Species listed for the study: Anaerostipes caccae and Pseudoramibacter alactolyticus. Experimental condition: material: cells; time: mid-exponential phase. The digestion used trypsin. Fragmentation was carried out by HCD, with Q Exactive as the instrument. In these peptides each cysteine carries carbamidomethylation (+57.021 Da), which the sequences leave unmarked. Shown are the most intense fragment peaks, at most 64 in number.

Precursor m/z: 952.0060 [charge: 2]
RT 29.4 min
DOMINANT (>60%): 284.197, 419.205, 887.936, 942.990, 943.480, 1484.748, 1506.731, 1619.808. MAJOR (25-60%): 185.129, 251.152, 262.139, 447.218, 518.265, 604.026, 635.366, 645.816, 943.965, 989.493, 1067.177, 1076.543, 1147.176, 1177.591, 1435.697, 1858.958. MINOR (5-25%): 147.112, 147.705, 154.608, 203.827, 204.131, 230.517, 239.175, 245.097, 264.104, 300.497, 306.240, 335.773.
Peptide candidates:
- ALVLAEETSKETIANADK, probability 99%
Chemical formula: C81H139N21O31
Precursor mass error: +1.5 ppm
Matched intensity: 48%
Bonds covered: 10 of 17
Source protein: DivIVA domain protein (ANACAC_00303, B0M9T0)
Protein positions: 70-87
Observed mass: 1901.997 Da
Matched peaks:
- parent-NH3++, 943.480
- b3, 284.197
- parent-H2O++, 942.990
- y14, 1506.731
- y15, 1619.808
- b2, 185.129
- y10, 1076.543
- y11, 1177.591
- y5, 518.265
- y4, 447.218
- y13, 1435.697
- y2, 262.139
- y1, 147.112